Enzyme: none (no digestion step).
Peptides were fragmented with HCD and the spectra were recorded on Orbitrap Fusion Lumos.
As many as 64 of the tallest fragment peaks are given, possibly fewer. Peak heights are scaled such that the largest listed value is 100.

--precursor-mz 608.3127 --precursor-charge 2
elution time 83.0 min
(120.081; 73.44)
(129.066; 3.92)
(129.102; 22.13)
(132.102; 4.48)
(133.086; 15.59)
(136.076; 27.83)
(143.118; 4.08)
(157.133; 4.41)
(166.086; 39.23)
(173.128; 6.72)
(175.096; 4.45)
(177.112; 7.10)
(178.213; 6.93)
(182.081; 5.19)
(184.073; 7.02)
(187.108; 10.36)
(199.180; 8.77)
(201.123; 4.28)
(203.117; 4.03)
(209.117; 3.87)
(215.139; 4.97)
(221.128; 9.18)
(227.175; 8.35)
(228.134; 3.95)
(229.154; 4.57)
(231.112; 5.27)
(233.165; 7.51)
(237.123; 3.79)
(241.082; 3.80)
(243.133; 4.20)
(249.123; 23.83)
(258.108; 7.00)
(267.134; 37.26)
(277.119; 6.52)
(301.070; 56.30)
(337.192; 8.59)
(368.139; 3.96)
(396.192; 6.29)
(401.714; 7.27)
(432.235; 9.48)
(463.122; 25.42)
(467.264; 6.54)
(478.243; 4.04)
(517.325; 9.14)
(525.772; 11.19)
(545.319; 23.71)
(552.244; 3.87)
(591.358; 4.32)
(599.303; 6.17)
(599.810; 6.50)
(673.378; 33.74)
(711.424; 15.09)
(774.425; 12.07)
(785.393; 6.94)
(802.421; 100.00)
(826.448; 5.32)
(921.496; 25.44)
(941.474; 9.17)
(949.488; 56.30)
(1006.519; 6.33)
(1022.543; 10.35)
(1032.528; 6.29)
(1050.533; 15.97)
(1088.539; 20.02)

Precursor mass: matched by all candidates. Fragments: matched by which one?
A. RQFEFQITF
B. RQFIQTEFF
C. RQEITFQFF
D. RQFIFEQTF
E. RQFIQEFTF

Answer: E (RQFIQEFTF).

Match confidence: 99%
Interpreted peaks: {"F immonium": 120.081, "y1": 166.086, "y2-H2O": 249.123, "QE internal": 258.108, "y2": 267.134, "EF internal": 277.119, "b5++": 337.192, "y3-H2O": 396.192, "b6++": 401.714, "b3": 432.235, "a4": 517.325, "b8++": 525.772, "b4": 545.319, "p-H2O++": 599.303, "p-H2O++ M+1": 599.810, "b5": 673.378, "a6": 774.425, "b6-NH3": 785.393, "b6": 802.421, "a7": 921.496, "b7": 949.488, "a8": 1022.543, "b8-H2O": 1032.528, "b8": 1050.533}